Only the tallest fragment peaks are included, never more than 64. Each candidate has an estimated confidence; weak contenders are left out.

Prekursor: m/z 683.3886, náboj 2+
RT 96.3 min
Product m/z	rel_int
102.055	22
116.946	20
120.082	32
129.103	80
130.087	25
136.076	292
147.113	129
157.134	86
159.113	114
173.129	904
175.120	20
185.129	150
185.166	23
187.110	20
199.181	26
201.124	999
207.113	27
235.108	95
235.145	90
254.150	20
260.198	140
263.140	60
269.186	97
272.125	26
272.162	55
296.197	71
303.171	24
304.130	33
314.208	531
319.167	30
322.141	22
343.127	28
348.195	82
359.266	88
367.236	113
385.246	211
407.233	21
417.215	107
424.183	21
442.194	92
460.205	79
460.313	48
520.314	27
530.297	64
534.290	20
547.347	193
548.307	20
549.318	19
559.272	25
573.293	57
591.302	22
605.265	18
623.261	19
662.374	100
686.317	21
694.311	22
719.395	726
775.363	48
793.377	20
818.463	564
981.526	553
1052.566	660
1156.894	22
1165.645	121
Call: SLIAYVGDSTVLK
Conf.: 99%
Close rivals: none close
PTMs: none | Elemental formula: C62H104N14O20 | Calculated mass: 1364.7551 Da | Precursor error: +5.5 ppm | Matched intensity: 86% | Bonds covered: 11 of 12 | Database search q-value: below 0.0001 | Organism: Mus musculus | Observed mass: 1364.763 Da
Labelled peaks: 147.11 -> y1, 260.20 -> y2, 359.27 -> y3, 460.31 -> y4, 547.35 -> y5, 662.37 -> y6, 719.40 -> y7, 818.46 -> y8, 981.53 -> y9, 1052.57 -> y10, 1165.65 -> y11, 201.12 -> b2, 314.21 -> b3, 385.25 -> b4, 548.31 -> b5, 129.10 -> y1-H2O, 130.09 -> y1-NH3, 296.20 -> b3-H2O, 367.24 -> b4-H2O, 530.30 -> b5-H2O, 173.13 -> a2, 520.31 -> a5, 157.13 -> int IA-CO, 185.13 -> int IA, 207.11 -> int AY-CO, 235.11 -> int AY, 235.15 -> int YV-CO, 263.14 -> int YV, 272.13 -> int VGD, 348.20 -> int IAY, 136.08 -> immonium Y

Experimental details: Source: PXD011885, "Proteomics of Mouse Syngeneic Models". Origin (species): Mus musculus. Sample conditions: strain: F9; tumor type: teratocarcinoma; extract: membrane-enriched fraction. Proteolysis: trypsin. Recorded with HCD fragmentation (instrument: Q Exactive).